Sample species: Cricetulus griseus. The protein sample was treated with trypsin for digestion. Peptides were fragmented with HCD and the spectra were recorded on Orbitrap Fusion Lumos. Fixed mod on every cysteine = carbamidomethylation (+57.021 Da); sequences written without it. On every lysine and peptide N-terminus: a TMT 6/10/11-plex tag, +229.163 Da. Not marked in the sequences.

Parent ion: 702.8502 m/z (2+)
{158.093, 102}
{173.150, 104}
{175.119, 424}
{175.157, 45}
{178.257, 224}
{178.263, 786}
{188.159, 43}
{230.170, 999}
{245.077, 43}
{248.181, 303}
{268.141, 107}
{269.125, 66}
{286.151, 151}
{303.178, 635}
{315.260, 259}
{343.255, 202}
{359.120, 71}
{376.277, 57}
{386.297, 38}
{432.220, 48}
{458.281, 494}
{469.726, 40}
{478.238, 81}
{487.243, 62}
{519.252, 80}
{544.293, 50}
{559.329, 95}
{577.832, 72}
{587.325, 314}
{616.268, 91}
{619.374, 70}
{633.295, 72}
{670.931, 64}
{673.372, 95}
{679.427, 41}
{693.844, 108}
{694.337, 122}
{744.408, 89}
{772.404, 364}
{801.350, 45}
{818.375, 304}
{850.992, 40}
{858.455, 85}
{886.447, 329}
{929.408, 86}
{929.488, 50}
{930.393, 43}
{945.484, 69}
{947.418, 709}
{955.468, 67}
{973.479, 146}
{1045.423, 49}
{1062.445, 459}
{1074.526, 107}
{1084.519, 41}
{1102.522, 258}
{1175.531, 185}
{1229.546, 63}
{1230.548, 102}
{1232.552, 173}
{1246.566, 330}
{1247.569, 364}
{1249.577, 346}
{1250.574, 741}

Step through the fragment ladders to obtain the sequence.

The neutral mass of the precursor (m/z 702.8502, 2+) is 1403.686 Da.

In the y series, reading runs from the C-terminus and begins at water plus a proton (19.018):
y1 175.119: +156.101 = R
y2 303.178: +128.059 = Q
y3 432.220: +129.042 = E
y4 519.252: +87.032 = S
y5 633.295: +114.043 = N
y7 818.375: +185.080 = perhaps A + N, or G + Q (order unknown)
y8 947.418: +129.043 = E
y9 1062.445: +115.027 = D
Delta (MH+ - last y): 342.25 = L/I with the terminal +229.16

Starting from a proton (1.007), the b series reads from the N-terminus:
b1 343.255: +342.248 = L/I with the terminal +229.16
b2 458.281: +115.026 = D
b3 587.325: +129.044 = E
b5 772.404: +185.079 = perhaps A + N, or G + Q (order unknown)
b6 886.447: +114.043 = N
b7 973.479: +87.032 = S
b8 1102.522: +129.043 = E
Gap between the last b ion and the whole peptide (MH+, less water): 284.16 = perhaps Q + R (order unknown)

Combined: LDE{185.079}NSEQR. These steps give only the mass of each gap. Each L may be isoleucine.

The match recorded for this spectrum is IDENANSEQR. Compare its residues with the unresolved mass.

185.079 = NA (calculated 185.080)
The whole peptide comes to 1403.684 Da, against 1403.686 measured.

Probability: 99%
Fragment assignments:
y1-17: 158.093
y1: 175.119
cleaved tag: 230.170
int. DE: 245.077
y2-17: 286.151
y2: 303.178
a1: 315.260
b1: 343.255
int. DEN: 359.120
y3: 432.220
b2: 458.281
y4: 519.252
a3: 559.329
b3: 587.325
y5-17: 616.268
y5: 633.295
parent-18^2: 693.844
parent-17^2: 694.337
a5: 744.408
b5: 772.404
y7-17: 801.350
y7: 818.375
a6: 858.455
b6: 886.447
y8-18: 929.408
y8-17: 930.393
a7: 945.484
y8: 947.418
b7-18: 955.468
b7: 973.479
y9-17: 1045.423
y9: 1062.445
a8: 1074.526
b8-18: 1084.519
b8: 1102.522